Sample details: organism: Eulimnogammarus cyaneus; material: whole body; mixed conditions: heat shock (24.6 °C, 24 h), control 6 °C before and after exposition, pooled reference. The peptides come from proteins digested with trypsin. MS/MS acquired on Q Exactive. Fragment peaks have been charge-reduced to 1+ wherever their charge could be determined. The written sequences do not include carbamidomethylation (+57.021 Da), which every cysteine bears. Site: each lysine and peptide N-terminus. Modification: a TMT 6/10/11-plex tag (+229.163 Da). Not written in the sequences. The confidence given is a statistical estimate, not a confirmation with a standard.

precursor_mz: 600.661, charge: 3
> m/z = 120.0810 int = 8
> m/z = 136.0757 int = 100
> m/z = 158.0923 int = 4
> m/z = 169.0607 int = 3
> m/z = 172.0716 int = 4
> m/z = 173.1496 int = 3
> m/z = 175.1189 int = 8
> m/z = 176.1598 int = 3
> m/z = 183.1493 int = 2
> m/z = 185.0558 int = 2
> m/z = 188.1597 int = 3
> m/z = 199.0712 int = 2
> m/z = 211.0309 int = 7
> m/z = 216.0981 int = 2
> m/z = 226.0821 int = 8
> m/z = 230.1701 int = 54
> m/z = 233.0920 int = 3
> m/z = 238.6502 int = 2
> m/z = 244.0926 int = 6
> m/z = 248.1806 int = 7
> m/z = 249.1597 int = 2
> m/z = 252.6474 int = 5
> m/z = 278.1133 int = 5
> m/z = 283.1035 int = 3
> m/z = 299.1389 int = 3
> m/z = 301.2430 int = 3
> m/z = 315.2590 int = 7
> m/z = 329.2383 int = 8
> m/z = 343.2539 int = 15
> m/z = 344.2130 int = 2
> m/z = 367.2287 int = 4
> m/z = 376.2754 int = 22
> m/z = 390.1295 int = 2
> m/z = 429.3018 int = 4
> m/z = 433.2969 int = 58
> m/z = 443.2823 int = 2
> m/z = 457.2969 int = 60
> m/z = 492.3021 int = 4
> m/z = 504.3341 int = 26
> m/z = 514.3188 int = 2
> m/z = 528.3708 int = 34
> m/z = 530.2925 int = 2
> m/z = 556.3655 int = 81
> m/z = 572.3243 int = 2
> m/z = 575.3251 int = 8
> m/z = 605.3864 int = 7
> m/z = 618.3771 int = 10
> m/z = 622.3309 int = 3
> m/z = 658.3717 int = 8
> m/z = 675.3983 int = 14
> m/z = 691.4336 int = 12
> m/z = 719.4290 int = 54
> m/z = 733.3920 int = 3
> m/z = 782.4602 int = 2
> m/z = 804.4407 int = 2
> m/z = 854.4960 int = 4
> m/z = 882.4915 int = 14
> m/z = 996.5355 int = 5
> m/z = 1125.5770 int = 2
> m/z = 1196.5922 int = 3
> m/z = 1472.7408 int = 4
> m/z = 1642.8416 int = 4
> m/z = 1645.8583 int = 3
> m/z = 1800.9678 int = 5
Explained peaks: 136.0757 (Imm-Y); 556.3655 (b3); 457.2969 (b2); 433.2969 (y2); 719.4290 (b4); 230.1701 (tag ion); 528.3708 (a3); 376.2754 (y1); 343.2539 (b1); 675.3983 (y5); 882.4915 (b5); 691.4336 (a4); 226.0821 (int. NE-H2O); 658.3717 (y5-NH3); 315.2590 (a1); 244.0926 (int. NE); 996.5355 (b6); 278.1133 (int. YN); 854.4960 (a5); 429.3018 (a2); 172.0716 (int. NG); 216.0981 (int. NE-CO); 804.4407 (y6); 1125.5770 (b7)
Possible sequences:
1) INVYYNEANGGK: very high
Share of listed intensity explained: 76% | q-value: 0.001 | Order taken from the database: A8-G10